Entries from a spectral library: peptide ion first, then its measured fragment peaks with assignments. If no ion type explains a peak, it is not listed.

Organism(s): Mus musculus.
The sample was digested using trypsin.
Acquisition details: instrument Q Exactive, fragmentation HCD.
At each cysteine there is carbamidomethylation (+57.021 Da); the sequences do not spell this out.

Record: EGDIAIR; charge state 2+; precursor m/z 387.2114
84.045 16 imm. E-H2O
86.097 100 imm. L/I
88.040 9 imm. D
102.055 11 a1
112.087 2 imm. R-NH3
157.108 1 y1-H2O
157.133 6 IA-CO internal
158.092 4 y1-NH3
159.076 2 a2
169.061 11 b2-H2O
175.119 36 y1
185.128 5 IA internal
187.071 1 b2
201.123 17 DI-CO internal
229.118 2 DI internal
236.666 1 y4++
271.176 3 y2-NH3
284.087 9 b3-H2O
288.203 24 y2
302.098 1 b3
342.214 3 y3-NH3
359.240 77 y3
397.172 4 b4-H2O
472.324 13 y4
587.351 5 y5
644.371 3 y6
Assignment confidence: 0.99

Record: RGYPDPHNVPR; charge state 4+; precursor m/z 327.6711
110.071 52 imm. H
112.087 18 imm. R-NH3
136.076 100 imm. Y
157.108 8 y1-H2O
158.092 7 y1-NH3
175.119 38 y1
185.092 10 PD-CO internal
186.123 7 y3++
186.135 15 a2
197.103 8 b2-NH3
207.124 8 PH-CO internal
213.087 20 PD internal
214.130 57 b2
235.119 28 PH internal
252.109 4 HN internal
255.145 13 y2-NH3
272.171 21 y2
311.674 30 y5++
349.160 5 PHN internal
349.198 51 a3
360.201 20 y6++
371.241 7 y3
377.193 50 b3
468.256 6 y4-NH3
485.283 47 y4
622.342 17 y5
719.394 12 y6
Assignment confidence: 0.99

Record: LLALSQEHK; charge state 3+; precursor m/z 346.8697
84.045 2 imm. E-H2O
84.081 6 imm. K-NH3
86.097 100 imm. L/I
101.071 1 imm. Q
110.071 7 imm. H
129.102 4 y1-H2O
130.086 3 y1-NH3
147.113 4 y1
157.133 32 LA-CO internal
173.128 2 LS-CO internal
185.128 11 LA internal
199.180 15 a2
201.123 2 LS internal
227.175 4 b2
249.098 1 EH-H2O internal
266.161 4 y2-H2O
267.109 2 EH internal
284.171 8 y2
314.656 2 y5++
371.198 3 y6++
395.204 2 y3-H2O
406.716 2 y7++
413.214 2 y3
482.199 3 SQEH internal
523.263 1 y4-H2O
524.245 2 y4-NH3
541.273 2 y4
610.294 3 y5-H2O
628.305 19 y5
741.388 6 y6
812.425 3 y7
Assignment confidence: 0.99